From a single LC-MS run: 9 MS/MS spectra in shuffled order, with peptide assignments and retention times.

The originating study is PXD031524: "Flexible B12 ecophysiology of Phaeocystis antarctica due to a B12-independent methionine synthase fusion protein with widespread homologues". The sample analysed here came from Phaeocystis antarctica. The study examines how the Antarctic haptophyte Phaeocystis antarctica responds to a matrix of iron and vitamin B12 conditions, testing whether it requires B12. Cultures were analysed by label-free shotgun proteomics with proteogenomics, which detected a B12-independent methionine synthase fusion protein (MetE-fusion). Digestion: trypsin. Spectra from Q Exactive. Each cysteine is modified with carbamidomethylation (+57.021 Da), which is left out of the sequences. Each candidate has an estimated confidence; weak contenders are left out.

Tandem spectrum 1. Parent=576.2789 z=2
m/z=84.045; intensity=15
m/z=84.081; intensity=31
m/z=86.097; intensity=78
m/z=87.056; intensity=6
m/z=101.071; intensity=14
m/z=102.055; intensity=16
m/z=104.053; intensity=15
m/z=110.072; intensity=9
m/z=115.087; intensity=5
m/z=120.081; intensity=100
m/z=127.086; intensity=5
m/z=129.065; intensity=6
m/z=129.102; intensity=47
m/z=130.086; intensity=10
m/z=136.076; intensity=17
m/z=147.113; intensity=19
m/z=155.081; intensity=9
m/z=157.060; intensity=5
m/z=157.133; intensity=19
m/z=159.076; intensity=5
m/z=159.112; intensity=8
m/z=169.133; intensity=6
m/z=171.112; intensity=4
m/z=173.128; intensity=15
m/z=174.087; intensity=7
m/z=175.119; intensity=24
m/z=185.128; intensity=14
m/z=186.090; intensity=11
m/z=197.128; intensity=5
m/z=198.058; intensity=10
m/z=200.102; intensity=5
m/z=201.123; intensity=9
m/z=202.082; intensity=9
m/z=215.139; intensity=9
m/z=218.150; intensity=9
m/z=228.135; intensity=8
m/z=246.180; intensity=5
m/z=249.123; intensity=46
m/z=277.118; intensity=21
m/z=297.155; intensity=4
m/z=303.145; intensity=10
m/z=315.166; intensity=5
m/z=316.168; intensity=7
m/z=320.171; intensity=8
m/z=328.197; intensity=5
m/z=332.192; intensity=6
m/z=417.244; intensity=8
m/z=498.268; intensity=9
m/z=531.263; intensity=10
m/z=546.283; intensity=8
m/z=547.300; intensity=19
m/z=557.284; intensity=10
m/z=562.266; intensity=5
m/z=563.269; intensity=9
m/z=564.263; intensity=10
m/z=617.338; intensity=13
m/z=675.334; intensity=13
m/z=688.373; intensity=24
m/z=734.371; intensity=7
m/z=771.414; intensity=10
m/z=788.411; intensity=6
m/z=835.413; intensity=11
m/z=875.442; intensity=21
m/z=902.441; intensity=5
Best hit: FESLEEAQAK 90%
Ion assignments:
84.045  imm(E-H2O)
84.081  imm(K-NH3)
86.097  imm(L/I)
101.071  imm(Q)
102.055  imm(E)
120.081  imm(F)
129.102  y1-H2O
130.086  y1-NH3
147.113  y1
201.123  y2-NH3
218.150  y2
249.123  a2
277.118  b2
328.197  y3-H2O
417.244  y4
546.283  y5
675.334  y6
788.411  y7
875.442  y8
Retention time: 30.1 min

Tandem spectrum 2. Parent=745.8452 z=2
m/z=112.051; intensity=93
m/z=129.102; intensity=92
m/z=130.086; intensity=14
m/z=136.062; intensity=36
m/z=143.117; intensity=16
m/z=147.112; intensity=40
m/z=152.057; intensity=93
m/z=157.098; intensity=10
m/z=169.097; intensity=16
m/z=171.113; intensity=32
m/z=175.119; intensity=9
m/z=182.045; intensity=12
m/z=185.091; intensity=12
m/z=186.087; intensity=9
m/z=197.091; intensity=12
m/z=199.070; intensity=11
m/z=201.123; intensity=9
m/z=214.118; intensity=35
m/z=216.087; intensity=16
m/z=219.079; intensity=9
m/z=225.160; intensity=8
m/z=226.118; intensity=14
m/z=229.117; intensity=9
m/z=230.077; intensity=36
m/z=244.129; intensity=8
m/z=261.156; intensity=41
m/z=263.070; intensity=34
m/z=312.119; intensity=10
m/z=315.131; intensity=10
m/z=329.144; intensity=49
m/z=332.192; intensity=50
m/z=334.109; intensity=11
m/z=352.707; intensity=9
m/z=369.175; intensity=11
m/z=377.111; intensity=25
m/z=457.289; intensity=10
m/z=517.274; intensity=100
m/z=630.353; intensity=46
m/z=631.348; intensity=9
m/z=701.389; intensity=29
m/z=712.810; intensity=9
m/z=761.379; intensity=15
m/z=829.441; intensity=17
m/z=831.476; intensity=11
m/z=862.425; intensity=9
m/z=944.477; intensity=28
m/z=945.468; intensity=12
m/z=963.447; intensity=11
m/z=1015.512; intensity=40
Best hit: VNDM(+15.99)ADQALGQANK 90%
Ion assignments:
129.102  y1-H2O
130.086  y1-NH3
143.117  LG-CO internal
147.112  y1
171.113  LG internal
186.087  GQ internal
197.091  b2-NH3
214.118  b2
219.079  M(+15.99)A internal
230.077  ND internal
244.129  y2-NH3
261.156  y2
263.070  DM(+15.99) internal
312.119  b3-NH3
315.131  ADQ internal
329.144  b3
332.192  y3
377.111  NDM(+15.99) internal
517.274  y5
630.353  y6
701.389  y7
829.441  y8
944.477  y9
1015.512  y10
Retention time: 23.9 min

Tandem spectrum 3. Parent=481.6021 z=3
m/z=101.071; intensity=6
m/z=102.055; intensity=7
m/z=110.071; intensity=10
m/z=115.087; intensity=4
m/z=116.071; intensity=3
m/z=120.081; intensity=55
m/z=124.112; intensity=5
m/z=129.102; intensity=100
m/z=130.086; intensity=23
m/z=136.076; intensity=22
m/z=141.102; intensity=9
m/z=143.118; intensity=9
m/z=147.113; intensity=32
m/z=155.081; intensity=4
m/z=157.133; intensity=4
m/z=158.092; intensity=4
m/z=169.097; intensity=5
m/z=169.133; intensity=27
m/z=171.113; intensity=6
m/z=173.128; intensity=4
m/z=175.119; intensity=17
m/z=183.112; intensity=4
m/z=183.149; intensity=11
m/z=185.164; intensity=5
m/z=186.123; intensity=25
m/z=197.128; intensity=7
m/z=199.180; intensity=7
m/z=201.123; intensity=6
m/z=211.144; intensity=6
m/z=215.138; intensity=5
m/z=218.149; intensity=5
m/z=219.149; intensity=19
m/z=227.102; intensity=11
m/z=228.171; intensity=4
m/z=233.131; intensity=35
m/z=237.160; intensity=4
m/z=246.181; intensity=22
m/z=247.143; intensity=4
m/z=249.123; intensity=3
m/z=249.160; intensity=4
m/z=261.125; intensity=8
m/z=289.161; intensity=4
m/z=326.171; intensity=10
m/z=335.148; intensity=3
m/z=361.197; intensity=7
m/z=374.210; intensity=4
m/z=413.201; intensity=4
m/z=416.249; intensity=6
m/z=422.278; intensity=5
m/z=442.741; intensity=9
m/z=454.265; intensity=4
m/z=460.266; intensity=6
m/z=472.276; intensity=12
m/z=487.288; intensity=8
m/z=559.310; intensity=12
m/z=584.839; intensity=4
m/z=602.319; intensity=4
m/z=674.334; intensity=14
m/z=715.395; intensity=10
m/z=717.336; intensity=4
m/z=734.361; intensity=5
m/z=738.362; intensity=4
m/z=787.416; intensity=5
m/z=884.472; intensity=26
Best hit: M(+15.99)LLGKPLDSPEVK 99%
Ion assignments:
102.055  imm(E)
129.102  y1-H2O
130.086  y1-NH3
147.113  y1
197.128  b2-CH4SO
228.171  y2-H2O
233.131  a2
246.181  y2
261.125  b2
326.171  PLD internal
374.210  b3
413.201  PLDS internal
454.265  y4-H2O
460.266  precursor-CH4SO^3+
472.276  y4
559.310  y5
674.334  y6
787.416  y7
884.472  y8
Retention time: 43.8 min

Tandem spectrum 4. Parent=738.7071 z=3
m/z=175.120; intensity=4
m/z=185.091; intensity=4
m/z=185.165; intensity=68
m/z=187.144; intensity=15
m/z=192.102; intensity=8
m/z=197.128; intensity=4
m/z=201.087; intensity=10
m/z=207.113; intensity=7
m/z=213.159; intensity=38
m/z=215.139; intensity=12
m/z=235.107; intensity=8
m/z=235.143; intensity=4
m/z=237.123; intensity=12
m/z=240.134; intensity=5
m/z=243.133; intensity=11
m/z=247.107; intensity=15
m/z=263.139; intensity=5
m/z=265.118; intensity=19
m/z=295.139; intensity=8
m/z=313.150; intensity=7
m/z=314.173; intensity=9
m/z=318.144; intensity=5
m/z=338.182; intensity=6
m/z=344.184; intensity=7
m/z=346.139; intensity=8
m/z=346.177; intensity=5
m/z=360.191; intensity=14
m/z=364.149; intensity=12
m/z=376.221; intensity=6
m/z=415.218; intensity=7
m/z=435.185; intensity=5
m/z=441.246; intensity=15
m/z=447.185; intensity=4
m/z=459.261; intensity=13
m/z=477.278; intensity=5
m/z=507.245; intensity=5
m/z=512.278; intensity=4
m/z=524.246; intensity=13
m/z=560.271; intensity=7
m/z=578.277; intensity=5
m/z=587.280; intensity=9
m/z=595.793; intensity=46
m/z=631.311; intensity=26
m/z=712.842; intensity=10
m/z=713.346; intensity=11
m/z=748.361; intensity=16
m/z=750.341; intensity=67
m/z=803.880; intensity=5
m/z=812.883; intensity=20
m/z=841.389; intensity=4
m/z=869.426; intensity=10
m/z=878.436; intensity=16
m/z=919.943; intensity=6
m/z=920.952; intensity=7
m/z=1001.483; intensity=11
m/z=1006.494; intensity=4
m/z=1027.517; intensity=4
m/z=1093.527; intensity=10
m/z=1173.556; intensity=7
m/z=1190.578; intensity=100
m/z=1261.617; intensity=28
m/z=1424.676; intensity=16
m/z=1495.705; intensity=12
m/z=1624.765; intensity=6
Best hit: LVYTIEAYAPSQKPEGERY 99%
Ion assignments:
185.091  PS internal
185.165  a2
187.144  TI-CO internal
197.128  TI-H2O internal
201.087  EA internal
207.113  AY-CO internal
213.159  b2
215.139  TI internal
235.107  AY internal
235.143  VY-CO internal
237.123  YT-CO internal
243.133  IE internal
247.107  YT-H2O internal
263.139  VY internal
265.118  YT internal
295.139  PSQ-H2O internal
313.150  PSQ internal
314.173  IEA internal
318.144  y5-H2O^2+
338.182  y2
344.184  TIE internal
346.139  EAY-H2O internal
364.149  EAY internal
376.221  b3
415.218  TIEA internal
435.185  EAYA internal
441.246  PSQK internal
459.261  b4-H2O
507.245  YTIE internal
524.246  y4
587.280  y10-NH3^2+
595.793  y10^2+
631.311  y11^2+
712.842  y12^2+
713.346  y12^2+ 13C
748.361  y13^2+
750.341  y6
803.880  y14-H2O^2+
812.883  y14^2+
869.426  y15^2+
878.436  y7
919.943  y16^2+
1001.483  y17^2+
1006.494  y8
1093.527  y9
1173.556  y10-NH3
1190.578  y10
1261.617  y11
1424.676  y12
1495.705  y13
1624.765  y14
Retention time: 65.4 min

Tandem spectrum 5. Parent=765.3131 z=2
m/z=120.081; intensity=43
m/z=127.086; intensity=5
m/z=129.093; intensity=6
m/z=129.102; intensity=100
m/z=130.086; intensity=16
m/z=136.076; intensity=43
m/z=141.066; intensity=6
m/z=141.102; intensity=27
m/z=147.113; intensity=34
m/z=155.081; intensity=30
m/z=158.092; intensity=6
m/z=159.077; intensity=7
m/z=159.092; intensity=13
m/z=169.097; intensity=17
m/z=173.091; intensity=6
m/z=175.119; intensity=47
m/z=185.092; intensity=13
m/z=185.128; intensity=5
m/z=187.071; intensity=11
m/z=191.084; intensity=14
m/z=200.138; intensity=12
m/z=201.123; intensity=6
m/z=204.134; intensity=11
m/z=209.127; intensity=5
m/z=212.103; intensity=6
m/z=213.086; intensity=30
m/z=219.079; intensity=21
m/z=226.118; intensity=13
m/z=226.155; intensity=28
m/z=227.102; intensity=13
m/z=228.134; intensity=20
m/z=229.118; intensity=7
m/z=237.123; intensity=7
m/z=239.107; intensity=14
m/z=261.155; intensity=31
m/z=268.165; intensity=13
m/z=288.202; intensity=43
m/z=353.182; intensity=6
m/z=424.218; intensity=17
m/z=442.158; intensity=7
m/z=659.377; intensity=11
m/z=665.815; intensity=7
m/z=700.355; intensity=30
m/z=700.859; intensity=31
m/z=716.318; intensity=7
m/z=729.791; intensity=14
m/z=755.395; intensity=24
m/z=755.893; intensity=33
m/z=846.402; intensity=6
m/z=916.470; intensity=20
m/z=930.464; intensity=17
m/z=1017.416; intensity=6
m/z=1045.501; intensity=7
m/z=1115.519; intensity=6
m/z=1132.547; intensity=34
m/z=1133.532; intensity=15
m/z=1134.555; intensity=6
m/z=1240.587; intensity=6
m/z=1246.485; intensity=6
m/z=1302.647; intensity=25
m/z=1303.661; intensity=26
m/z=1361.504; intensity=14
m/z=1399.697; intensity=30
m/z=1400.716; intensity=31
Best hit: APDGGDWDEYYNK 99%
Ion assignments:
129.102  y1-H2O
130.086  y1-NH3
136.076  imm(Y)
141.102  a2
147.113  y1
159.092  imm(W)
169.097  b2
261.155  y2
424.218  y3
442.158  PDGGD internal
716.318  y5
729.791  y12^2+
1017.416  y7
1246.485  y10
1361.504  y11
Likely also present: KPGLSEEQIEEIR (2+, m/z 764.41): y1 175.119, b2 226.155, y2 288.202, y7 916.470, y9 1132.547, y11 1302.647, y12 1399.697
Retention time: 46.0 min

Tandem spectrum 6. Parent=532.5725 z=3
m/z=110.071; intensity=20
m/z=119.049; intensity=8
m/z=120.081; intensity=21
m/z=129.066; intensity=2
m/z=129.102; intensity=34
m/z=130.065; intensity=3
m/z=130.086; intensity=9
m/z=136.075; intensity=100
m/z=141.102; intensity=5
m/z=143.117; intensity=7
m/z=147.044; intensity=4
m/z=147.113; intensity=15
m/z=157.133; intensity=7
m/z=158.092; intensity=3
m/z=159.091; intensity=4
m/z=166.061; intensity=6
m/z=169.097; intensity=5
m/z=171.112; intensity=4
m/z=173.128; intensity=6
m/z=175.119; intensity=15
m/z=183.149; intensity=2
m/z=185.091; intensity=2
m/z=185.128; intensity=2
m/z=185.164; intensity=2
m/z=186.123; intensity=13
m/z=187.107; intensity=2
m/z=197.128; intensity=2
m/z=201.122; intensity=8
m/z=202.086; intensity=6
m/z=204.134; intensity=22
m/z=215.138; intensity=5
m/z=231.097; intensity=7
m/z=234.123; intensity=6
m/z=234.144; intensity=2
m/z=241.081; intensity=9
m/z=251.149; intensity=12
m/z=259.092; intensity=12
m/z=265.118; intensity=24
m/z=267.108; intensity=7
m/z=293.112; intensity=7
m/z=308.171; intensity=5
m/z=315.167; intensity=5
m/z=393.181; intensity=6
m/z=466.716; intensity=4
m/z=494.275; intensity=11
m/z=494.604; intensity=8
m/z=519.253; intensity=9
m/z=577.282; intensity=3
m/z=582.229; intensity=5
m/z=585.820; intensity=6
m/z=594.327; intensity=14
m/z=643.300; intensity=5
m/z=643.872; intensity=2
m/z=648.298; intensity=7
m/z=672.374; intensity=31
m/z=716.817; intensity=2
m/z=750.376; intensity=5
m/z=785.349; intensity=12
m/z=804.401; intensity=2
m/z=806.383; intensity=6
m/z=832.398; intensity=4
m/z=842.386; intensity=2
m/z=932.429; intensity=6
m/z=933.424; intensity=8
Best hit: YEEELFHEWEGK 99%
Ion assignments:
110.071  imm(H)
120.081  imm(F)
129.102  y1-H2O
130.086  y1-NH3
136.075  imm(Y)
147.113  y1
159.091  imm(W)
186.123  y2-H2O
187.107  y2-NH3
204.134  y2
231.097  EE-CO internal
241.081  EE-H2O internal
259.092  EE internal
265.118  a2
267.108  HE internal
293.112  b2
315.167  y3-H2O
393.181  y6^2+
466.716  y7^2+
519.253  y4
582.229  HEWE internal
643.300  y10-H2O^2+
648.298  y5
716.817  y11^2+
785.349  y6
932.429  y7
Retention time: 69.4 min

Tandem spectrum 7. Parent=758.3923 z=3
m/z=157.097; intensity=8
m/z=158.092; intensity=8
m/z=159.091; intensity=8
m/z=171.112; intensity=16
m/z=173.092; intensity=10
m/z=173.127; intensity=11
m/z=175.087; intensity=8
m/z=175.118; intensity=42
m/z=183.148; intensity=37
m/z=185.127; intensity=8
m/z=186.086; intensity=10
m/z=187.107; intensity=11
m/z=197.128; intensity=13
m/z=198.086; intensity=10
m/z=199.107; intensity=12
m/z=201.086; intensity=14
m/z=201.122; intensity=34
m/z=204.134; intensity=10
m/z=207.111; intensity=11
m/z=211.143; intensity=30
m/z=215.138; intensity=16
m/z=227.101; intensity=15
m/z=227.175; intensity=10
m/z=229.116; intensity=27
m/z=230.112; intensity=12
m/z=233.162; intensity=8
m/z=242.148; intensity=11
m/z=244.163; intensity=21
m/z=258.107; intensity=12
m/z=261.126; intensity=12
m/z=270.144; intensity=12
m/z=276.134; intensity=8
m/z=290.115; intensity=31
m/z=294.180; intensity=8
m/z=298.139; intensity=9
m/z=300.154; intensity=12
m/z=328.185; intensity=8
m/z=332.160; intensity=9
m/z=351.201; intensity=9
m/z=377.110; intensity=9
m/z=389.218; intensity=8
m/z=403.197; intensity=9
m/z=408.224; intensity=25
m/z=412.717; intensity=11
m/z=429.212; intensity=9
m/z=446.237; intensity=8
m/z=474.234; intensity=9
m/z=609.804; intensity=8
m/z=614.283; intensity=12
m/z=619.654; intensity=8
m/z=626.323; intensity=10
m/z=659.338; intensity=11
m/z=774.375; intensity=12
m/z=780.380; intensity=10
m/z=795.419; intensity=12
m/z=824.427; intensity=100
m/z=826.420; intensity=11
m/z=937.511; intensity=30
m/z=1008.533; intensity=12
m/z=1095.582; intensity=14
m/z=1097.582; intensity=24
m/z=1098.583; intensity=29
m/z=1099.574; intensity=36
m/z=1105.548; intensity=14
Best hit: AAM(+15.99)LAFSAVATQSALPTAFGFGK 99%
Ion assignments:
187.107  y2-NH3
204.134  y2
242.148  AVA internal
270.144  PTA internal
276.134  AFG internal
290.115  b3
332.160  AM(+15.99)L internal
351.201  y3
403.197  b4
408.224  y4
412.717  y8^2+
474.234  b5
626.323  y6
824.427  y8
937.511  y9
1008.533  y10
1095.582  y11
Retention time: 103.8 min

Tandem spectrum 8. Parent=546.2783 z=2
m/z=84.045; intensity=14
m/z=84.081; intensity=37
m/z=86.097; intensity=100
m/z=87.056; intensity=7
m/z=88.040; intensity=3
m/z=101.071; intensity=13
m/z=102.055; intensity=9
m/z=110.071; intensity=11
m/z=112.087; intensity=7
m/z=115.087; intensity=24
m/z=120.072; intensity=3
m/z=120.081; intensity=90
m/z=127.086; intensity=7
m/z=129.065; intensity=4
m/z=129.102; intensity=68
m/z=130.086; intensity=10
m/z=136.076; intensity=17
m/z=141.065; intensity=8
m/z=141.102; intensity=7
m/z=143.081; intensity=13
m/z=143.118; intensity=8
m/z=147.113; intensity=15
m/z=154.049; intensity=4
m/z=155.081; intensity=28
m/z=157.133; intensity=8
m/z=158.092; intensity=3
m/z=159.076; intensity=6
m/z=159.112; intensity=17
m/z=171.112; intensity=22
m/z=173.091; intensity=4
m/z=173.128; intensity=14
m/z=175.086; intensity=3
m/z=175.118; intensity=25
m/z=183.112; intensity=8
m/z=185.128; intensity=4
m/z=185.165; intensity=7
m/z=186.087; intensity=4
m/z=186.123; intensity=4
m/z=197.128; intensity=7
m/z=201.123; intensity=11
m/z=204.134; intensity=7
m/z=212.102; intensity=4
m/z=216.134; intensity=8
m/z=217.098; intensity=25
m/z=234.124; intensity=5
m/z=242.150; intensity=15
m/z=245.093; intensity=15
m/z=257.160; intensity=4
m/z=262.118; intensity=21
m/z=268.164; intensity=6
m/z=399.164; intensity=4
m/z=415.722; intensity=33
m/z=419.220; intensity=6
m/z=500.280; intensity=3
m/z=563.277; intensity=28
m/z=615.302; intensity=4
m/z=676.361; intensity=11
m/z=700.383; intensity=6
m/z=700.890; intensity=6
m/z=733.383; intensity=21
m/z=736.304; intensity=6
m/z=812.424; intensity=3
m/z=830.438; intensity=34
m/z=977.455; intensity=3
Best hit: FNPGLGSGGTGK 99%
Ion assignments:
84.081  imm(K-NH3)
86.097  imm(L/I)
87.056  imm(N)
120.081  imm(F)
127.086  PG-CO internal
129.102  y1-H2O
130.086  y1-NH3
141.065  GT-H2O internal
143.118  GL-CO internal
147.113  y1
155.081  PG internal
159.076  GT internal
171.112  GL internal
186.123  y2-H2O
204.134  y2
212.102  NP internal
234.124  a2
245.093  b2-NH3
262.118  b2
268.164  PGL internal
399.164  b4-NH3
415.722  y10^2+
419.220  y5
563.277  y7
676.361  y8
733.383  y9
812.424  y10-H2O
830.438  y10
Retention time: 27.6 min

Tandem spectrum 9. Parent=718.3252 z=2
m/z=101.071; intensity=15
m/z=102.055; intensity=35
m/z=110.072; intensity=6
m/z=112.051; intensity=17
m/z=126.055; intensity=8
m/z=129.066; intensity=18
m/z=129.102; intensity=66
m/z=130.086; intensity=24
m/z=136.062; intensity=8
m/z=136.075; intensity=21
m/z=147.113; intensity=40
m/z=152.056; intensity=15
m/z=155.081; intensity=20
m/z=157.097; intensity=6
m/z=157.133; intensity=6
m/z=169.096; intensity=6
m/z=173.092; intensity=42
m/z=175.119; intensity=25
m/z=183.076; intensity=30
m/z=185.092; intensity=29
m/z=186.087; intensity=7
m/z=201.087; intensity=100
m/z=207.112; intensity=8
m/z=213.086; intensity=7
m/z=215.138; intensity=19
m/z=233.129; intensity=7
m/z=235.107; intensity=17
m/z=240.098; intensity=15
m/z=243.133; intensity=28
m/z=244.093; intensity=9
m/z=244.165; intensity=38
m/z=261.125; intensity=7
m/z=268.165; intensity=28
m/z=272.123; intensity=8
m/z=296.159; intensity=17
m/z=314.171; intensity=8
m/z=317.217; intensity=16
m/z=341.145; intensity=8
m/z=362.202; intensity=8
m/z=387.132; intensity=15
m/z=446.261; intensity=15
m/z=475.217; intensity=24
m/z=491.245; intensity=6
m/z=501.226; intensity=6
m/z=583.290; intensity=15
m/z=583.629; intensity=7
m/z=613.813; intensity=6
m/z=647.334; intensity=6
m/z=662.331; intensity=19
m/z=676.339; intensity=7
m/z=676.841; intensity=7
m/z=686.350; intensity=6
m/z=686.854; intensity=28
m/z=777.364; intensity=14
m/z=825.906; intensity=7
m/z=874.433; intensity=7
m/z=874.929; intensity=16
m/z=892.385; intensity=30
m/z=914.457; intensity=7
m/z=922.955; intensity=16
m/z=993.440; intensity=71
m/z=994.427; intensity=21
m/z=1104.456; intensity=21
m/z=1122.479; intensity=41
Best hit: EAIETDDTDEAVK 99%
Ion assignments:
102.055  a1
129.102  y1-H2O
130.086  y1-NH3
147.113  y1
173.092  a2
183.076  b2-H2O
201.087  b2
215.138  IE-CO internal
243.133  IE internal
296.159  b3-H2O
314.171  b3
317.217  y3
446.261  y4
662.331  y6
777.364  y7
892.385  y8
993.440  y9
1104.456  y10-H2O
1122.479  y10
Retention time: 25.9 min